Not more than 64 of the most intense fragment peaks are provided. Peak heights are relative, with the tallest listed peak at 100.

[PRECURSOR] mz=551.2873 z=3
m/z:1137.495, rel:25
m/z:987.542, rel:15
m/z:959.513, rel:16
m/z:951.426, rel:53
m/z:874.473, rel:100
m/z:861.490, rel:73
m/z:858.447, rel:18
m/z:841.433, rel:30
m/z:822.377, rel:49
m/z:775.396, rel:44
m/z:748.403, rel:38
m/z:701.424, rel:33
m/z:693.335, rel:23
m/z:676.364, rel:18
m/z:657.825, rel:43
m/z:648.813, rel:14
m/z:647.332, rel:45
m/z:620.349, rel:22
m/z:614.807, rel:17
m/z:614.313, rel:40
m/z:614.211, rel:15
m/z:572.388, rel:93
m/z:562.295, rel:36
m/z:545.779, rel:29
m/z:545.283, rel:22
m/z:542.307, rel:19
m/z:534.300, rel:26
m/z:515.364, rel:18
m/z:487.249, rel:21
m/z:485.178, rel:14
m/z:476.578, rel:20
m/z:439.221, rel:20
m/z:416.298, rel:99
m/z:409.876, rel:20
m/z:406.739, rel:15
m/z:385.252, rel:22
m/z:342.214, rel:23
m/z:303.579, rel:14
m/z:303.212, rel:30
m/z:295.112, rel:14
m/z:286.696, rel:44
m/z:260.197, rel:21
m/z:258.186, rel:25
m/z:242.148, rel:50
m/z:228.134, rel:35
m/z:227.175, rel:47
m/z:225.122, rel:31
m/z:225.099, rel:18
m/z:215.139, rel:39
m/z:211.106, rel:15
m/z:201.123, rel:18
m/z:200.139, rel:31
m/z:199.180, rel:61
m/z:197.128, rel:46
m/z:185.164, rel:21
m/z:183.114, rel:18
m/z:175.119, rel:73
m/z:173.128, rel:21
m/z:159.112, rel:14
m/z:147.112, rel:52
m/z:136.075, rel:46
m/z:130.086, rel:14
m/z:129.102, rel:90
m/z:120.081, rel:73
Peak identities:
* 175.119 = y1 +R
* 303.212 = y2 +K
* 416.298 = y3 +I
* 515.364 = y4 +V
* 258.186 = y4 2+
* 572.388 = y5 +G
* 286.696 = y5 2+
* 701.424 = y6 +E
* 959.513 = y8 +EE
* 545.779 = y9 2+ +M
* 614.313 = y10 2+ +H
* 657.825 = y11 2+ +S
* 476.578 = y12 3+ +L
* 225.122 = b2 +[Gln->pyro-Glu]-QL
* 562.295 = b5 +LSH
* 693.335 = b6 +M
* 822.377 = b7 +E
* 951.426 = b8 +E
* 1137.495 = b10 +EG
* 200.139 = y3-NH3 2+
* 342.214 = y6-H2O 2+
* 406.739 = y7-H2O 2+
* 648.813 = y11-H2O 2+
* 197.128 = a2
* 534.300 = a5
* 545.283 = precursor-H2O 3+
* 173.128 = int. LS-CO
* 199.180 = int. LL-CO
* 201.123 = int. LS
* 225.099 = int. SH
* 227.175 = int. LL
* 485.178 = int. SHME
Putative peptide: [Gln->pyro-Glu]-QLLSHMEEEGVIKR - high
Mods: cyclisation to pyroglutamate on the N-terminus; Chemical formula: C71H118N20O23S; Monoisotopic mass: 1650.8399 Da; Intensity explained: 52%; Bonds covered: 12 of 13; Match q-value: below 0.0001; Protein: Phosphoenolpyruvate carboxykinase, cytosolic [GTP] (PCK1, Q8HYZ4); Species: Bos taurus; Measured neutral mass: 1650.840 Da

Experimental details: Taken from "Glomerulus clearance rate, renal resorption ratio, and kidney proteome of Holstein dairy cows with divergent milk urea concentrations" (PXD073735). This sample is of Bos taurus origin. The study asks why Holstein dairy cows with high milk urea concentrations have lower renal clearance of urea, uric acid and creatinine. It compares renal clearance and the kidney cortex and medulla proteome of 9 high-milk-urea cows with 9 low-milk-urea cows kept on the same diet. The sample: strain: German Holstein; material: kidney cortex and medulla; medium: total mixed ration, 15% crude protein. The digesting enzyme was trypsin. Measured on Q Exactive HF.